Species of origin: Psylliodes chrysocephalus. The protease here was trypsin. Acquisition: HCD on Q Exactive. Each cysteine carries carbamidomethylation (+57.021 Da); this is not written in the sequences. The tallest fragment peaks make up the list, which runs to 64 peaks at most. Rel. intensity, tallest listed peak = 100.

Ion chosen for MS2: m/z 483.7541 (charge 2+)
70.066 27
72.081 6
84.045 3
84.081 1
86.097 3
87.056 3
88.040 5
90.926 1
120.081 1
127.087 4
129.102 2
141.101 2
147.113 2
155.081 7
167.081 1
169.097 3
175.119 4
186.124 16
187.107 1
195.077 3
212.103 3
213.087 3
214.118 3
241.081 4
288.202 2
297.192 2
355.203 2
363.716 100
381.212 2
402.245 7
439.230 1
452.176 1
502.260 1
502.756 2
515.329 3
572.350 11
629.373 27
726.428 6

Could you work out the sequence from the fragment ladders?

Precursor m/z 483.7541 at 2+ works out to 965.494 Da neutral mass.

In the y series, reading runs from the C-terminus and begins at water plus a proton (19.018):
y1 175.119: +156.101 = R
y2 288.202: +113.083 = L/I
y3 402.245: +114.043 = N
y4 515.329: +113.084 = L/I
y5 572.350: +57.021 = G
y6 629.373: +57.023 = G
y7 726.428: +97.055 = P
Between the last y ion and the whole peptide (MH+): 240.07 = a gap of unknown composition

b-ion ladder, read starting at the N-terminus, from a single proton (1.007):
b 241.081: +240.074 = a gap of unknown composition
b 452.176: +211.095 = possibly N + P (order not shown)

So far the sequence reads [240.074]PGGLNLR, with masses in place of the unread parts. L = Leu or Ile.

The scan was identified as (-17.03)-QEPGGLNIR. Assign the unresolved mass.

240.074 = (-17.03)-QE (calculated 240.075)
Peptide mass: 965.493 Da (calculated).

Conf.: 99%
Explained peaks: 70.066 imm P; 84.045 a1+; 86.097 imm L/I; 87.056 imm N; 127.087 PG-CO internal; 155.081 PG internal; 175.119 y1+; 212.103 PGG internal; 213.087 a2+; 241.081 b2+; 288.202 y2+; 355.203 y7-NH3++; 363.716 y7++; 402.245 y3+; 439.230 PGGLN internal; 452.176 b5+; 515.329 y4+; 572.350 y5+; 629.373 y6+; 726.428 y7+